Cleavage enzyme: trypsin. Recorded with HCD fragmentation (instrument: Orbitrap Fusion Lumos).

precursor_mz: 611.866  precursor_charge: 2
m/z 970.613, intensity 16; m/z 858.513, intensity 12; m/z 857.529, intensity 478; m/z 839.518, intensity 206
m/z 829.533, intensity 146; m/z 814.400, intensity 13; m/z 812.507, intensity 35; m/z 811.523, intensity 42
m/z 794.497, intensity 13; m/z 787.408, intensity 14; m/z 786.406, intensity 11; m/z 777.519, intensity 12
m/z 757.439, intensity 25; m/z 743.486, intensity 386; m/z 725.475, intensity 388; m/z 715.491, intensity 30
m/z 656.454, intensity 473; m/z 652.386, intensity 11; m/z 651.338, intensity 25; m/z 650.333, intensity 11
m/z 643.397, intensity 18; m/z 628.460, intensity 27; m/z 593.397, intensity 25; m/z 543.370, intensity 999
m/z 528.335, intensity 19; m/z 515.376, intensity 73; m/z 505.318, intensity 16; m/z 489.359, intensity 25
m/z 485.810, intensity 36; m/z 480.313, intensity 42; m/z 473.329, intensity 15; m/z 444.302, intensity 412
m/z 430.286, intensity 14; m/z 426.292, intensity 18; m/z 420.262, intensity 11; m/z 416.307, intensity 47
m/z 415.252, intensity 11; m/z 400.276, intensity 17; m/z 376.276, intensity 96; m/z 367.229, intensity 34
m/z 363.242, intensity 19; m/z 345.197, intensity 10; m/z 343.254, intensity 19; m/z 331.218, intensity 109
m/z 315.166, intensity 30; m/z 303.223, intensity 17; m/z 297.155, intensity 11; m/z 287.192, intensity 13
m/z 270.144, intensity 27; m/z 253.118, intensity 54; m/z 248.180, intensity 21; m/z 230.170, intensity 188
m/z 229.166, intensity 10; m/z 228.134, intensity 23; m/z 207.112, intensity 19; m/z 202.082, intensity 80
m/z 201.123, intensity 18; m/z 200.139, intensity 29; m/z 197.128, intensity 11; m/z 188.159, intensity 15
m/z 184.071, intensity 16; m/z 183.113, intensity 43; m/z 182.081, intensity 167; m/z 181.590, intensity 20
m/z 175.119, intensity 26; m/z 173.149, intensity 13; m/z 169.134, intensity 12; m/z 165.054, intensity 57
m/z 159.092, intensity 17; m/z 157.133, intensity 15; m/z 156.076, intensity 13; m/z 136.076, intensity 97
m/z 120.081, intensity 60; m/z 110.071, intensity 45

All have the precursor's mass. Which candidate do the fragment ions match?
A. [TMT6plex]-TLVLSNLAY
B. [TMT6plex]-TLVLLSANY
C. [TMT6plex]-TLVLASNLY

A, namely [TMT6plex]-TLVLSNLAY. Ion types: b and y; matched: 9 for A, 5 for B and 5 for C.

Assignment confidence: very strong
Peak labels: 543.370 b3, 857.529 b6, 656.454 b4, 444.302 b2, 725.475 b5-H2O, 743.486 b5, 839.518 b6-H2O, 230.170 tag ion, 182.081 y1, 829.533 a6, 331.218 b1, 136.076 Imm-Y, 202.082 SN internal, 515.376 a3, 253.118 y2, 416.307 a2, 183.113 LS-H2O internal, 315.166 LSN internal, 715.491 a5, 200.139 NL-CO internal, 628.460 a4, 228.134 NL internal, 201.123 LS internal, 426.292 b2-H2O, 303.223 a1, 970.613 b7, 184.071 SN-H2O internal, 297.155 LSN-H2O internal